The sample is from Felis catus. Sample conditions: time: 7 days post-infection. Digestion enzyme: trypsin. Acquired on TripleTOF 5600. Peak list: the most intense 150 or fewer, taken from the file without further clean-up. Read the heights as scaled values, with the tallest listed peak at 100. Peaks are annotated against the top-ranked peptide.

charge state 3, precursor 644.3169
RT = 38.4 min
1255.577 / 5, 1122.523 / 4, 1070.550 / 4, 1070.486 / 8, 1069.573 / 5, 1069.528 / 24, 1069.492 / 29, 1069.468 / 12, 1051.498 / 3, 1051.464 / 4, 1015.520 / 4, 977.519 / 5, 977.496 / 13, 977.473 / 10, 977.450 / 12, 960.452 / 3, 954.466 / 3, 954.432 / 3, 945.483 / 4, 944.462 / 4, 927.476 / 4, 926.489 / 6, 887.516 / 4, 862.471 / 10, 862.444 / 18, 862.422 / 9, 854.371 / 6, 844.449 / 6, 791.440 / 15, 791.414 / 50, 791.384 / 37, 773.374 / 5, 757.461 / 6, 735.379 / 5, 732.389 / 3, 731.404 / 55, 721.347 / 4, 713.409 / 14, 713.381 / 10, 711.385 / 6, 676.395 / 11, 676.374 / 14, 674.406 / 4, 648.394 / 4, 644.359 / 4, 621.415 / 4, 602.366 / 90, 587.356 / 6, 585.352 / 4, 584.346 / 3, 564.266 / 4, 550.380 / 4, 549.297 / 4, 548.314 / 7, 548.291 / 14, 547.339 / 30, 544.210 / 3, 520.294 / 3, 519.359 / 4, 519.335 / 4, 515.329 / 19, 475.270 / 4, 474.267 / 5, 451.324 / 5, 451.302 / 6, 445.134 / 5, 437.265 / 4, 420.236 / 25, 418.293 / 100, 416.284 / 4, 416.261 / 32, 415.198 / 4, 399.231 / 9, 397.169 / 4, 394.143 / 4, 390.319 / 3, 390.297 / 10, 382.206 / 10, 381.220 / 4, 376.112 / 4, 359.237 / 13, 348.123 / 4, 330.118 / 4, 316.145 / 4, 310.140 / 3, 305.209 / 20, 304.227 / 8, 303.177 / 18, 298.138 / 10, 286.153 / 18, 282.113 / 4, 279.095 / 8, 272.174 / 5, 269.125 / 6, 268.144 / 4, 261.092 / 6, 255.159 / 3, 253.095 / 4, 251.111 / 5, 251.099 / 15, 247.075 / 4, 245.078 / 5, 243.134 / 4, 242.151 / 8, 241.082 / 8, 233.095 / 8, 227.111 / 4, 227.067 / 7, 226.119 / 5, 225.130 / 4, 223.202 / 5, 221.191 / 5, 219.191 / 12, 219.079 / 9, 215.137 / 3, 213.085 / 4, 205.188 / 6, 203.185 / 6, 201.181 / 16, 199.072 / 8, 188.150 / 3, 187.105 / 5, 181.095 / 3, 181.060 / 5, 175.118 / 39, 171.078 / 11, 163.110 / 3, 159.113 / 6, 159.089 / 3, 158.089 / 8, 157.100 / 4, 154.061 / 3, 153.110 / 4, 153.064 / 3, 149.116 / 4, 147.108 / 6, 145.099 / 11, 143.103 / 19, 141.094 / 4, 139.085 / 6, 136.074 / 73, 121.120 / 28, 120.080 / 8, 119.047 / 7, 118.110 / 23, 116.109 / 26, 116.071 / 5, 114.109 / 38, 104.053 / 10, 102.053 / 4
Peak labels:
* 102.053 = immonium E
* 104.053 = immonium M
* 114.109 = reporter ion
* 116.109 = reporter ion
* 118.110 = reporter ion
* 121.120 = reporter ion
* 136.074 = immonium Y
* 158.089 = y1-NH3+
* 159.113 = SV-CO internal
* 175.118 = y1+
* 187.105 = SV internal
* 219.079 = DM-CO internal
* 227.067 = ED-H2O internal
* 233.095 = ME-CO internal
* 242.151 = LQ internal
* 245.078 = ED internal
* 247.075 = DM internal
* 261.092 = ME internal
* 279.095 = DY internal
* 286.153 = y2-NH3+
* 303.177 = y2+
* 348.123 = MES internal
* 390.297 = a1+
* 399.231 = y3-NH3+
* 416.261 = y3+
* 418.293 = b1+
* 515.329 = y4+
* 519.335 = a2+
* 547.339 = b2+
* 584.346 = y5-H2O+
* 602.366 = y5+
* 648.394 = a3+
* 676.374 = b3+
* 713.381 = y6-H2O+
* 731.404 = y6+
* 791.414 = b4+
* 844.449 = y7-H2O+
* 862.444 = y7+
* 954.466 = b5+
* 960.452 = y8-NH3+
* 977.473 = y8+
* 1051.498 = b6-H2O+
* 1069.492 = b6+
* 1122.523 = y9-H2O+
* 1255.577 = y10+
ID: [iTRAQ8plex]-LEEDYDMESVLQR
Assignment confidence: secure, 99%
Modifications: an iTRAQ 8-plex tag on the N-terminus | Chemical formula: C75[13C]7H131N20[15N]O30S | Calculated mass: 1929.9297 Da | Mass error: -0.4 ppm | Explained intensity: 55% | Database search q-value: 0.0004 | Organism: Felis catus | Order not shown by the fragments: none